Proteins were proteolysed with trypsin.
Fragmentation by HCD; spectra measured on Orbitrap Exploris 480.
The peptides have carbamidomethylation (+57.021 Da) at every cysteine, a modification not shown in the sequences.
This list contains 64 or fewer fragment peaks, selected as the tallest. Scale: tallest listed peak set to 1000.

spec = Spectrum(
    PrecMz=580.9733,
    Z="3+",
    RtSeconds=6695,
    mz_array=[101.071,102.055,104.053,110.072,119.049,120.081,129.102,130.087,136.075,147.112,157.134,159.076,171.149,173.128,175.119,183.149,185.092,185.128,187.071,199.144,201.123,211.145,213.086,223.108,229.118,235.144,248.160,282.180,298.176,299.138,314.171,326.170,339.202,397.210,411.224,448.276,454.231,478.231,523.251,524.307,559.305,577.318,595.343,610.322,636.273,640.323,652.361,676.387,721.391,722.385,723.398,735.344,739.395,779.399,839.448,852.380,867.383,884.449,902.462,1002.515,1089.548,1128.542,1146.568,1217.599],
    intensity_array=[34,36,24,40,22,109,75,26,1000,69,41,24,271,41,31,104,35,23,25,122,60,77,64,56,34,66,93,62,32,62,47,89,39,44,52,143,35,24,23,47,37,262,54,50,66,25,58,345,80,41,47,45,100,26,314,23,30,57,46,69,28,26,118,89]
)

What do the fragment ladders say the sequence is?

With m/z 580.9733 and charge 3+, the precursor has a neutral mass of 1739.898 Da.

y fragments, read from the C-terminus, starting with one water and one proton (19.018):
y1 147.112: +128.094 = K
y2 248.160: +101.048 = T
y4 448.276: +200.116 = perhaps L/I + S, or T + V (order unknown)
y5 577.318: +129.042 = E
y6 676.387: +99.069 = V
y7 839.448: +163.061 = Y
y8 1002.515: +163.067 = Y
y9 1089.548: +87.033 = S
y10 1146.568: +57.020 = G
y11 1217.599: +71.031 = A
Taking the last y ion from MH+ leaves 523.31 = a gap, not read here

b series, read from the N-terminus, starting from a proton (1.007):
b2 199.144: +198.137 = perhaps V + V
b3 314.171: +115.027 = D
b4 411.224: +97.053 = P
b5 524.307: +113.083 = L/I
b6 595.343: +71.036 = A
b7 652.361: +57.018 = G
b8 739.395: +87.034 = S
b9 902.462: +163.067 = Y

So far the sequence reads [198.137 Da]DPLAGSYYVE[200.116 Da]TK, with masses in place of the unread parts. L stands for leucine or isoleucine, which have the same mass.

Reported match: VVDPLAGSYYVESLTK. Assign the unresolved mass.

Gap 198.137 -> VV (198.137)
Gap 200.116 -> SL (200.116)
The whole peptide comes to 1739.898 Da, against 1739.898 measured.

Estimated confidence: 99%
Matched peaks: 102.055 (E immonium); 129.102 (y1-H2O); 130.087 (y1-NH3); 136.075 (Y immonium); 147.112 (y1); 157.134 (internal LA-CO); 171.149 (a2); 173.128 (internal SL-CO); 183.149 (internal PL-CO); 185.092 (internal DP-CO); 185.128 (internal LA); 199.144 (b2); 201.123 (internal SL); 211.145 (internal PL); 213.086 (internal DP); 229.118 (internal VE); 248.160 (y2); 282.180 (internal PLA); 314.171 (b3); 326.170 (internal DPL); 339.202 (internal PLAG); 397.210 (internal DPLA); 411.224 (b4); 448.276 (y4); 524.307 (b5); 559.305 (y5-H2O); 577.318 (y5); 595.343 (b6); 652.361 (b7); 676.387 (y6); 721.391 (b8-H2O); 739.395 (b8); 839.448 (y7); 884.449 (b9-H2O); 902.462 (b9); 1002.515 (y8); 1089.548 (y9); 1128.542 (y10-H2O); 1146.568 (y10); 1217.599 (y11)